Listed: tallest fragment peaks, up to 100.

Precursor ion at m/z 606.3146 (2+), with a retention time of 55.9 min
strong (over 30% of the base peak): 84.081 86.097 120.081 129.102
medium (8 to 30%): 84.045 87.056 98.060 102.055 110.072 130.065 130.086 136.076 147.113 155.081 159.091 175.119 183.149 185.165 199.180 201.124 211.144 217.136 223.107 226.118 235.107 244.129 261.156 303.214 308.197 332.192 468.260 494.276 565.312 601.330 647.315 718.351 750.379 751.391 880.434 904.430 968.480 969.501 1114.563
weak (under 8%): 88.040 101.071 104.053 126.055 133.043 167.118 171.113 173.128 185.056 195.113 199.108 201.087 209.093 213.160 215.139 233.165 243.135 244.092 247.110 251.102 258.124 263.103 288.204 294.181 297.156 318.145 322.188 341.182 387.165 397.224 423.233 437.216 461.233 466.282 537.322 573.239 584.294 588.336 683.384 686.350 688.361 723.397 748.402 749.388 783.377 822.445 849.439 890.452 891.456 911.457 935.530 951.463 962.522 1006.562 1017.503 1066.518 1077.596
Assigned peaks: 84.045 imm E-H2O; 84.081 imm K-NH3; 86.097 imm L/I; 87.056 imm N; 102.055 imm E; 129.102 y(1)-H2O; 130.086 y(1)-NH3; 147.113 y(1); 159.091 imm W; 167.118 a(2); 195.113 b(2); 244.129 y(2)-NH3; 261.156 y(2); 308.197 b(3); 332.192 y(3); 387.165 int AWE; 397.224 int PLW; 461.233 y(4); 466.282 a(4); 468.260 int PLWA; 494.276 b(4); 537.322 a(5); 565.312 b(5); 647.315 y(5); 718.351 y(6); 723.397 a(6); 751.391 b(6); 783.377 int PLWAWE; 880.434 b(7); 904.430 y(7); 951.463 b(8); 1114.563 y(9)
Hits:
#1 PPLWAWEANK | 99%
Modifications: none
Formula: C59H82N14O14
Theoretical neutral mass: 1210.6135 Da
Error: +1.0 ppm
Intensity explained: 48%
Precursor neutral mass: 1210.615 Da
Cleavage: one end was not made by the enzyme
Order not shown by the fragments: none

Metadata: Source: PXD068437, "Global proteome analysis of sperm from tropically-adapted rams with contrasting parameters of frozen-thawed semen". Sample origin: Ovis aries. Protease used: trypsin. Measurements were performed with Q Exactive Plus as the instrument.